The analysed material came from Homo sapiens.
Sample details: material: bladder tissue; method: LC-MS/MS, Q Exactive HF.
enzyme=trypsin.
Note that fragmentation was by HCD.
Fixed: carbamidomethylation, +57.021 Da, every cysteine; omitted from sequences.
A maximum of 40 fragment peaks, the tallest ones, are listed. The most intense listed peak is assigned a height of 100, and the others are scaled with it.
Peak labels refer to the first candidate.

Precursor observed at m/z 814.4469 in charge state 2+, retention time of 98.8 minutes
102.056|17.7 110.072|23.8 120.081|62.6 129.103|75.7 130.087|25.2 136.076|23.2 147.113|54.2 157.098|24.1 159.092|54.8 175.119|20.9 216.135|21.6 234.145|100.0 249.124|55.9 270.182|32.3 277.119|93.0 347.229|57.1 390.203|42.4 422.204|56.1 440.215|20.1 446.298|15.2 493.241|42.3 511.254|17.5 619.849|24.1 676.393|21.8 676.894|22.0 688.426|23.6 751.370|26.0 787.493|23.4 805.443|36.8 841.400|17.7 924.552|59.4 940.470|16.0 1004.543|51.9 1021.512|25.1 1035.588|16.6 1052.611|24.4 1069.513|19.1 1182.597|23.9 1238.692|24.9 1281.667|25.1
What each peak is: 147.113 is y1 +K; 234.145 is y2 +S; 347.229 is y3 +L; 446.298 is y4 +V; 688.426 is y6 +EL; 787.493 is y7 +V; 924.552 is y8 +H; 1052.611 is y9 +Q; 1238.692 is y10 +W; 619.849 is y10(2+); 676.393 is y11(2+) +L; 277.119 is b2 +EF; 390.203 is b3 +L; 841.400 is b6 +WQH; 940.470 is b7 +V; 1069.513 is b8 +E; 1182.597 is b9 +L; 1281.667 is b10 +V; 129.103 is y1-18; 130.087 is y1-17; 216.135 is y2-18; 1035.588 is y9-17; 102.056 is a1; 249.124 is a2; 805.443 is p-18(2+); 110.072 is immonium H; 120.081 is immonium F; 159.092 is immonium W; 676.894 is y11(2+)+i
Candidates: {"EFLWQHVELVLSK": 0.98}
Elemental formula: C78H118N18O20
Calculated mass: 1626.8770 Da
Intensity explained: 76%
Backbone bonds with an ion: 11 of 12
From protein: Nonsense-mediated mRNA decay factor SMG8 (SMG8, Q8ND04)
Location: 412-424
Species: Homo sapiens
Measured neutral mass: 1626.879 Da